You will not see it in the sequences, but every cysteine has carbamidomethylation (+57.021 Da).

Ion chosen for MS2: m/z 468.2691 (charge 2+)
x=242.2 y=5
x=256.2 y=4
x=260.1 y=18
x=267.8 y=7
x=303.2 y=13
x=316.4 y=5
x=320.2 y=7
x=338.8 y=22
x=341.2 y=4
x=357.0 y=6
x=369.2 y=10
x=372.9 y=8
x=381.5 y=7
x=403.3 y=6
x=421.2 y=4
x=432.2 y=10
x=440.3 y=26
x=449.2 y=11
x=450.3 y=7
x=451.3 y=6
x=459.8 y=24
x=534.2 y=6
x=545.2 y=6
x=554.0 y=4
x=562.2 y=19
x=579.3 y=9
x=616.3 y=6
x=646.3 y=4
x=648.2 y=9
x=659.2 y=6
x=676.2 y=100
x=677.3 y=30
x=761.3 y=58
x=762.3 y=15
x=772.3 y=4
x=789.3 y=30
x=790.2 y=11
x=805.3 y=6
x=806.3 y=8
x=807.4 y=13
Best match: YRELNLK, 99%
Theoretical neutral mass: 934.5236 Da
Cleavages seen: 5 of 6
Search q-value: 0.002
Protein's organism: Bacillus subtilis
What each peak is: 676.2: b5; 677.3: b5 isotope; 789.3: b6; 338.8: b5++; 562.2: b4; 260.1: y2; 303.2: b2-NH3; 449.2: b3; 790.2: b6 isotope; 432.2: b3-NH3; 648.2: a5; 320.2: b2; 534.2: a4; 659.2: b5-NH3; 545.2: b4-NH3; 616.3: y5; 242.2: y2-H2O; 421.2: a3

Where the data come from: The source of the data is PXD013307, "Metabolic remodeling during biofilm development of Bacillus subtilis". Taxon: Bacillus subtilis subsp. subtilis NCIB 3610 = ATCC 6051 = DSM 10. The sample: strain: NCIB 3610; material: pellicle biofilm cells; time: 28 h. The digestion used trypsin. Peptide fragmentation: HCD. Fragment m/z values are accurate only to about 0.5.